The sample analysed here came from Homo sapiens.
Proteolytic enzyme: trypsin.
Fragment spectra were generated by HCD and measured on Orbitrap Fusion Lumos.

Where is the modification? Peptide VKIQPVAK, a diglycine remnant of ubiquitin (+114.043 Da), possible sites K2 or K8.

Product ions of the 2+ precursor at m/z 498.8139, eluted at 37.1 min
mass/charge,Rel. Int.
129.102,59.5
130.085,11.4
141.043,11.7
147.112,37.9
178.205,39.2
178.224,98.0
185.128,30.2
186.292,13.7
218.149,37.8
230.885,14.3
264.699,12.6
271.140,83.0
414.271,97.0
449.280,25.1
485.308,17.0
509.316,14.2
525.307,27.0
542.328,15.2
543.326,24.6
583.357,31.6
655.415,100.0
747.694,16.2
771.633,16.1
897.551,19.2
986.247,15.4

The site that agrees with y1 at 147.112, y4 at 414.271 and y6 at 655.415 is K2 and not K8. The residue carrying it is K2: VK(+114.04)IQPVAK.

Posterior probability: 0.99
Matched peaks: y6 (655.415), y4 (414.271), y1-18 (129.102), y1 (147.112), y2 (218.149), b4 (583.357), y5-17 (525.307), y7(2+) (449.280), y7 (897.551), y5 (542.328), y1-17 (130.085)